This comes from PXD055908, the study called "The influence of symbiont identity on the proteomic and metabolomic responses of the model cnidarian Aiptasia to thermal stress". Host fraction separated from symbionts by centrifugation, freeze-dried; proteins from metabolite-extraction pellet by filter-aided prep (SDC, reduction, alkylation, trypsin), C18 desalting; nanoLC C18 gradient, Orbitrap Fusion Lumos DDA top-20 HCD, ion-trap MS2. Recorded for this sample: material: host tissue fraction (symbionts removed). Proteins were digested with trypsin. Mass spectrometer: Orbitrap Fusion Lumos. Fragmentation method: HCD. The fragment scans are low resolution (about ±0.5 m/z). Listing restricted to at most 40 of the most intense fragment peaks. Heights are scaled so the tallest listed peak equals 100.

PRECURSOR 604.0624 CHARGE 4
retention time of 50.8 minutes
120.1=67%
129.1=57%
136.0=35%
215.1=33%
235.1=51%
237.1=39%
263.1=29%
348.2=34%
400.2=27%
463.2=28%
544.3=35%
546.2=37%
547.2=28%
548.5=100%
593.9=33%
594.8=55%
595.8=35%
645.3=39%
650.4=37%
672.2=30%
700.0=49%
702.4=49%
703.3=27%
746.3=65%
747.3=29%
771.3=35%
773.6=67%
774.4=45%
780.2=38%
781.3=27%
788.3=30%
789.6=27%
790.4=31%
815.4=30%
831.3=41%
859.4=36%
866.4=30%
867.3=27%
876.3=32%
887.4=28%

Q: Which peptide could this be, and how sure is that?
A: VKDAEEVPM[Oxidation]VLVGNKC[Carbamidomethyl]DLPQR, probability 99%

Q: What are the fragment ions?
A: b5-H2O++ = 263.1; y3 = 400.2; y14+++ = 548.5; y10++ = 593.9; y11++ = 650.4; b6 or b18+++ = 672.2; y12++ = 700.0; b7 = 771.3; y13++ = 773.6; y6 = 788.3

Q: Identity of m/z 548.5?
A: m/z: 548.5 | Ion: y14+++ | Description: the last 14 residues (PMVLVGNKCDLPQR), charge 3+

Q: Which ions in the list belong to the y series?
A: y3, y6, y10, y11, y12, y13 and y14.